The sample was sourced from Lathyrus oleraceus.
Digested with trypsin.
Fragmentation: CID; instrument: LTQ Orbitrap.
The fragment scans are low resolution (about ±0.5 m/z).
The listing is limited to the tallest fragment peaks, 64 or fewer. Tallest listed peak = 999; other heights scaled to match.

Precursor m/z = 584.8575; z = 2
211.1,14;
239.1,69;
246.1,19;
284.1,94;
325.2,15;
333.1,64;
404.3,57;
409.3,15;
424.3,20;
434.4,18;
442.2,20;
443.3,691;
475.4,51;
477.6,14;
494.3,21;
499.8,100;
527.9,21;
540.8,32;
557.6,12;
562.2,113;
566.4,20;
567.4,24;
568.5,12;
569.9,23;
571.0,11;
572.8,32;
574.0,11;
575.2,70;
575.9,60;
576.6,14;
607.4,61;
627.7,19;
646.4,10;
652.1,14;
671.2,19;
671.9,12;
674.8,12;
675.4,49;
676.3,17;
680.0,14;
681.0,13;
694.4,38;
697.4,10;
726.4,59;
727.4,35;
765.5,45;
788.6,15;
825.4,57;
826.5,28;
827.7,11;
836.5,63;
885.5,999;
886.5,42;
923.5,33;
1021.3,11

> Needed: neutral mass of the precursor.
1167.700 Da, from (m/z − 1.00728) × 2.

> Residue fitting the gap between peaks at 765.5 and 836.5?
With a residue mass of 71.0, alanine (A) matches the gap of 71.0.

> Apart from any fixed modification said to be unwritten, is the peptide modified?
The answer is no.

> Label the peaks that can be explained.
y3 at 333.1, y4 at 404.3, y5 at 475.4, y6 at 562.2, y7 at 675.4, y9 at 885.5, y9(2+) at 443.3, y10(2+) at 499.8, b3 at 284.1, b5 at 494.3, b6 at 607.4, b7 at 694.4, b8 at 765.5, b9 at 836.5, b10 at 923.5, precursor-H2O(2+) at 575.9, y7 isotope at 676.3, y9 isotope at 886.5

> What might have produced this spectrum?
GLIPILSAASAR (prob. 0.99)

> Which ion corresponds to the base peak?
What appears at m/z 885.5 is y9, namely the last 9 residues (PILSAASAR), charge 1+.

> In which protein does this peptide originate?
Pyruvate kinase (KIW84_073431, A0A9D4VQ02, Pisum sativum), residues 441 to 452.